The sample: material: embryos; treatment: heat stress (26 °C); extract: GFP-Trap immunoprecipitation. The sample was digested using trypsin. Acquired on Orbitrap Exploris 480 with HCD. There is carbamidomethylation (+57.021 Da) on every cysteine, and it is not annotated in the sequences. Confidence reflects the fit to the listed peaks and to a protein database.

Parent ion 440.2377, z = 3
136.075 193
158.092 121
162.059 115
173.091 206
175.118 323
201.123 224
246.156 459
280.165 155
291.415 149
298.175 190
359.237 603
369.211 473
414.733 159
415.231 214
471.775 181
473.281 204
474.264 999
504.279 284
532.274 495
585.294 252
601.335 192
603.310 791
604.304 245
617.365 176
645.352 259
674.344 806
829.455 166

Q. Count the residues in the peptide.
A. A total of 12 residues.

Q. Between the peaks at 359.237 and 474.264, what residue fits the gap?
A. That is a gap of 115.027, so it matches aspartate (D) (residue mass 115.027).

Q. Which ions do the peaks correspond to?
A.
175.118	y1
246.156	y2
359.237	y3
474.264	y4
603.310	y5
674.344	y6
532.274	b5
645.352	b6
158.092	y1-NH3
585.294	y5-H2O
504.279	a5
617.365	a6
201.123	int. SL
280.165	int. PSL-H2O
298.175	int. PSL
369.211	int. PSLA
136.075	imm Y

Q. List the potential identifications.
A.
1) YPSLAIAEDIAR, 99%

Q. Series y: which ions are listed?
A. y1, y2, y3, y4, y5 and y6.

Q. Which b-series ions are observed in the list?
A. b5 and b6.

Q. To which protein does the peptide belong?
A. Vitellogenin-6 (vit-6, P18948), residues 455 to 466.

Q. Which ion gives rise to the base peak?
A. It is y4 at m/z 474.264: the last 4 residues (DIAR), charge 1+.